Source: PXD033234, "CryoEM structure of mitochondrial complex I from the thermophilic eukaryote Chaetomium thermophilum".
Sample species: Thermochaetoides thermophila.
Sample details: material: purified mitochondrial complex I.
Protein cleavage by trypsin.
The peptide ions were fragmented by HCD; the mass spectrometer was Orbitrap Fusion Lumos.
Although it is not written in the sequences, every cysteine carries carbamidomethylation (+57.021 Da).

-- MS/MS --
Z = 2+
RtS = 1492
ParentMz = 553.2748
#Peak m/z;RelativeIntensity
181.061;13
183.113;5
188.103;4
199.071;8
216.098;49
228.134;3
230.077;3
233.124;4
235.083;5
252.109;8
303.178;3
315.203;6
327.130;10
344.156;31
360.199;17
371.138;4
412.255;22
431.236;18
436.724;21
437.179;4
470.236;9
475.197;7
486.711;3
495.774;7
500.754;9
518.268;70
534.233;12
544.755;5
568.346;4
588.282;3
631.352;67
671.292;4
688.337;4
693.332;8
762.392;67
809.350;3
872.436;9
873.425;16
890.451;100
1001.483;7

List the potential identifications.
1. SQQMLSAGGAR, 0.99

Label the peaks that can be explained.
890.451 (y9), 518.268 (y6), 631.352 (y7), 762.392 (y8), 216.098 (b2), 344.156 (b3), 436.724 (y9-H2O(2+)), 431.236 (y5), 360.199 (y4), 873.425 (y9-NH3), 327.130 (b3-NH3), 500.754 (y10-H2O(2+)), 872.436 (y9-H2O), 199.071 (b2-NH3), 1001.483 (y10-NH3), 475.197 (b4), 188.103 (a2), 588.282 (b5), 303.178 (y3)

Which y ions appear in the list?
y3, y4, y5, y6, y7, y8 and y9.

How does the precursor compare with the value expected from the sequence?
Theory gives m/z 553.2746; the error is then +0.4 ppm.